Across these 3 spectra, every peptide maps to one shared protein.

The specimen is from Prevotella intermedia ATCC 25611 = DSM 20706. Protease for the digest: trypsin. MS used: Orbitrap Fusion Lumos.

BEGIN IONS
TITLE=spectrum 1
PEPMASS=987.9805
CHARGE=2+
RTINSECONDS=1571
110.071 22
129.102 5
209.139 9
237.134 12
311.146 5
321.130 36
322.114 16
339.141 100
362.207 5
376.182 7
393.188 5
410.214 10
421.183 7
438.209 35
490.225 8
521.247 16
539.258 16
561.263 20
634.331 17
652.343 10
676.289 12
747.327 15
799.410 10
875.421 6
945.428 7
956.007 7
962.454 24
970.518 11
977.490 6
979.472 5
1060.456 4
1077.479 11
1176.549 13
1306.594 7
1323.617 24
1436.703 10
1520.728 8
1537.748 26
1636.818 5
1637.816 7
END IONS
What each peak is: y(3) +NDK 376.182, y(4) +N 490.225, y(5) +A 561.263, y(6) +D 676.289, y(7) +A 747.327, y(8) +K 875.421, y(9) +S 962.454, y(10) +D 1077.479, y(11) +V 1176.549, y(12) +F 1323.617, y(13) +L 1436.703, y(14) +T 1537.748, y(15) +V 1636.818, b(3) +SNH 339.141, b(4) +V 438.209, b(5) +T 539.258, b(6) +L 652.343, b(7) +F 799.410, y(1)-H2O 129.102, y(9)-NH3 945.428, y(10)-NH3 1060.456, y(12)-NH3 1306.594, y(14)-NH3 1520.728, b(3)-H2O 321.130, b(3)-NH3 322.114, b(4)-NH3 421.183, b(5)-H2O 521.247, b(6)-H2O 634.331, a(3) 311.146, a(4) 410.214, precursor-NH3²⁺ 979.472, internal HV-CO 209.139, internal HV 237.134, internal TLF 362.207, immonium H 110.071, y(15)+i 1637.816
Leading candidate: SNHVTLFVDSKADANNDK
How sure: near certain, 99%

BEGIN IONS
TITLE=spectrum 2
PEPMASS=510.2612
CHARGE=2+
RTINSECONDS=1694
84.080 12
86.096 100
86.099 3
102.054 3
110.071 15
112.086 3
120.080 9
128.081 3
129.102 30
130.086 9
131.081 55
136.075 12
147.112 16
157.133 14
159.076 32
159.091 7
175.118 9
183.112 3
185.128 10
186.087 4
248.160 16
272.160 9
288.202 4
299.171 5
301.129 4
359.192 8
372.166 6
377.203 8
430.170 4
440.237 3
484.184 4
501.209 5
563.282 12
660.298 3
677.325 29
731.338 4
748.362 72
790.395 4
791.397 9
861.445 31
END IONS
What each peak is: y(1) +K 147.112, y(2) +T 248.160, y(3) +E 377.203, y(4) +W 563.282, y(5) +N 677.325, y(6) +A 748.362, y(7) +I 861.445, b(2) +SA 159.076, b(3) +I 272.160, y(1)-H2O 129.102, y(1)-NH3 130.086, y(3)-H2O 359.192, y(5)-NH3 660.298, y(6)-NH3 731.338, a(2) 131.081, internal AI-CO 157.133, internal AI 185.128, internal AN 186.087, internal IAN 299.171, internal NW 301.129, internal ANW 372.166, internal NWE 430.170, internal ANWE 501.209, immonium K-NH3 84.080, immonium L/I 86.096, immonium E 102.054, immonium W 159.091
Leading candidate: SAIANWETK
How sure: near certain, 99%

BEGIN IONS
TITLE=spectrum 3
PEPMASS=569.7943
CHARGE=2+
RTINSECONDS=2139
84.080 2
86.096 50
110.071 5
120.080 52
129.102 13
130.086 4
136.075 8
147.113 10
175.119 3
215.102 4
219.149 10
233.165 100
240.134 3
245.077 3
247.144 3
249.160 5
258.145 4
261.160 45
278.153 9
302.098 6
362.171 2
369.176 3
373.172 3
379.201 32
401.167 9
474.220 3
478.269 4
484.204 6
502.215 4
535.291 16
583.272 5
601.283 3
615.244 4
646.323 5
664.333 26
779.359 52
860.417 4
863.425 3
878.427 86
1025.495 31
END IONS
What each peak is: y(1) +K 147.113, y(2) +M 278.153, y(3) +T 379.201, y(4) +V 478.269, y(5) +G 535.291, y(6) +E 664.333, y(7) +D 779.359, y(8) +V 878.427, y(9) +F 1025.495, b(2) +IF 261.160, y(1)-H2O 129.102, y(1)-NH3 130.086, y(3)-NH3 362.171, y(6)-H2O 646.323, y(8)-H2O 860.417, a(2) 233.165, internal VD 215.102, internal FV-CO 219.149, internal GVT-H2O 240.134, internal DE 245.077, internal FV 247.144, internal GVT 258.145, internal DEG 302.098, internal VDEG 401.167, immonium K-NH3 84.080, immonium L/I 86.096, immonium F 120.080
Leading candidate: IFVDEGVTMK
How sure: near certain, 99%

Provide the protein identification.
Large ribosomal subunit protein uL22 (rplV, A0A0H5B632).

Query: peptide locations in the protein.
SAIANWETK (70-78), IFVDEGVTMK (93-102), SNHVTLFVDSKADANNDK (119-136).

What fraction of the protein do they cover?
The coverage comes to 37 of 136 residues, or 27%.